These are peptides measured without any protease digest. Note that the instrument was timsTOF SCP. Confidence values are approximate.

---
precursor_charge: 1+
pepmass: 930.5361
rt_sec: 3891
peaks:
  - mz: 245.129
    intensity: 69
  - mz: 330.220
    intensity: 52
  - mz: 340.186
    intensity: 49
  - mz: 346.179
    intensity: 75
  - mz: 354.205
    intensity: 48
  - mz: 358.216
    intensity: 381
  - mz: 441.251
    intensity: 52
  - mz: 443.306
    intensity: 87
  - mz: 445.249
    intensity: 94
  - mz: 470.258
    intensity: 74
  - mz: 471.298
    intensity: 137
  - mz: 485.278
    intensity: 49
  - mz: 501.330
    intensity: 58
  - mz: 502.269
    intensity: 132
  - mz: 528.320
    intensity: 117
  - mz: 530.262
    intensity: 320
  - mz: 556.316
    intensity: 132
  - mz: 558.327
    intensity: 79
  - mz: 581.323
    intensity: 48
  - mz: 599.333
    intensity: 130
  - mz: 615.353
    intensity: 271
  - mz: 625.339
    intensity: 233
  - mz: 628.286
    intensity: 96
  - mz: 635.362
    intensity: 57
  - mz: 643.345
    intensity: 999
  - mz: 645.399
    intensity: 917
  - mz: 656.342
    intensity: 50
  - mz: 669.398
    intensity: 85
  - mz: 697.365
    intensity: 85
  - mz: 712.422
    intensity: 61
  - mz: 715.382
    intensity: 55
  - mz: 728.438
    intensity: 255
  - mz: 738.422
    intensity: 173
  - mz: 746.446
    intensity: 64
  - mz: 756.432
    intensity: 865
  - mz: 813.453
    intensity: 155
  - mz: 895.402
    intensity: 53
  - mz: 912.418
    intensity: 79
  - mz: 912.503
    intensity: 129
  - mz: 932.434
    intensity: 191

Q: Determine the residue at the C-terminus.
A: V, valine.

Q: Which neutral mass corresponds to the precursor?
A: 929.529 Da. Working: subtract the proton mass 1.00728 from the m/z, then multiply by 1.

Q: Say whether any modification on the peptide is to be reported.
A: No, there is none to report.

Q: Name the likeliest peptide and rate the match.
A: SPTPFIIGV
Match probability: 99%
Close rivals: none found

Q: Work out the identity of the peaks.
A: b_6 = 643.35 | y_6 = 645.40 | b_7 = 756.43 | internal-PFI = 358.22 | b_5 = 530.26 | a_6 = 615.35 | y_7-H2O = 728.44 | b_6-H2O = 625.34 | b_7-H2O = 738.42 | b_8 = 813.45 | internal-PFII = 471.30 | a_5 = 502.27 | internal-PTPFI = 556.32 | internal-PFIIG = 528.32 | internal-PTPFII = 669.40 | internal-TPF = 346.18 | internal-PF = 245.13 | y_7 = 746.45

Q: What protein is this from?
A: Myotubularin-related protein 13 (SBF2, Q86WG5), residues 268 to 276.